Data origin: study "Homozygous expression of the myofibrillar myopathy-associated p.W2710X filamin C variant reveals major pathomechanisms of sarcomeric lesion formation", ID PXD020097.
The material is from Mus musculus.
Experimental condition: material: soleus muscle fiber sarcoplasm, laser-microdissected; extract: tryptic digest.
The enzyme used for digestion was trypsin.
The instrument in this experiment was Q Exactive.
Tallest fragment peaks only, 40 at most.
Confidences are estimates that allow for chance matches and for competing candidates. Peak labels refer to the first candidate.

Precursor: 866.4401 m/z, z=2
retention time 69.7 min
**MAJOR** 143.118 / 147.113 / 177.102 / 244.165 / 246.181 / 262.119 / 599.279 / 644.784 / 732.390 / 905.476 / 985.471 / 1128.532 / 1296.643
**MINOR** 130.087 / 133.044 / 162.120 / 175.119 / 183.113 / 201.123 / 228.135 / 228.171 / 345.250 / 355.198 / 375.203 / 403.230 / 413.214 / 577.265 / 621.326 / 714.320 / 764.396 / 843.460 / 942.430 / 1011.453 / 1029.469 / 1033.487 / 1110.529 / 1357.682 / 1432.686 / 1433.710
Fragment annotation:
130.09: y1-NH3
133.04: immonium C(cam)
147.11: y1
177.10: a1
183.11: int. IS-H2O
201.12: int. IS
228.17: y2-H2O
246.18: y2
262.12: b2
345.25: y3
375.20: b3
577.27: b5
644.78: b11++
714.32: b6
764.40: y14++
905.48: y8
942.43: b8
1011.45: b9-H2O
1029.47: b9
1110.53: b10-H2O
1128.53: b10
1357.68: y12
Best hit: [Carbamidomethyl]-FGISDHIDSVC[Carbamidomethyl]VVVK (prob. 0.85)
Modified residues: carbamidomethylation on the N-terminus and carbamidomethylation on C11; Calculated mass: 1730.8662 Da; Intensity explained: 58%; Bonds covered: 13 of 14; Residues whose order the peaks leave open: S4-D5